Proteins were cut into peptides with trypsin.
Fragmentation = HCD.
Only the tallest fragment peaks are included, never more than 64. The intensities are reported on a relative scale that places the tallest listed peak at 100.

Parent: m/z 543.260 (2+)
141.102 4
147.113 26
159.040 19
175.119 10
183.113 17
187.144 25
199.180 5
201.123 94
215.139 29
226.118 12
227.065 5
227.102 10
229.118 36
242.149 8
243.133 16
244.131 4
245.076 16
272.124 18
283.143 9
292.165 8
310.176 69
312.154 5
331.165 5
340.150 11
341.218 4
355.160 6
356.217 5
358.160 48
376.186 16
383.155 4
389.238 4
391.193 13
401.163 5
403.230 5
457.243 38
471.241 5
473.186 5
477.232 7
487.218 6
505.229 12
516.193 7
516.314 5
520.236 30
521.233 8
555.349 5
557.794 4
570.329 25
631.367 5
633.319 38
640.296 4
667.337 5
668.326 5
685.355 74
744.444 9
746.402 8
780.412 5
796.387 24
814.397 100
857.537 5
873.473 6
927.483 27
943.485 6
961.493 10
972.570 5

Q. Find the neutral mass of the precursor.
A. The neutral mass is 1084.505 Da, from (m/z − 1.00728) × 2.

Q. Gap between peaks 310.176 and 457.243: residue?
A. A difference of 147.067 is observed; it matches phenylalanine (F), residue mass 147.068.

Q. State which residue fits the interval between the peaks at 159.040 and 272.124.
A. The spacing comes out at 113.084. That corresponds to leucine or isoleucine (L/I), residue mass 113.084.

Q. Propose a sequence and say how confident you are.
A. (+43.01)-DLEDLFYK, probability 99%

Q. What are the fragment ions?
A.
- 147.11: y1
- 310.18: y2
- 457.24: y3
- 570.33: y4
- 685.36: y5
- 814.40: y6
- 927.48: y7
- 159.04: b1
- 272.12: b2
- 401.16: b3
- 516.19: b4
- 292.17: y2-18
- 668.33: y5-17
- 796.39: y6-18
- 383.16: b3-18
- 244.13: a2
- 201.12: internal DL-28
- 215.14: internal LE-28
- 227.07: internal ED-18
- 229.12: internal DL
- 243.13: internal LE
- 245.08: internal ED
- 340.15: internal LED-18
- 358.16: internal LED
- 376.19: internal DLF
- 471.24: internal LEDL
- 505.23: internal EDLF

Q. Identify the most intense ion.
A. The signal at m/z 814.397 corresponds to y6, namely the last 6 residues (EDLFYK), charge 1+.

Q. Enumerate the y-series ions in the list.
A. y1, y2, y3, y4, y5, y6 and y7.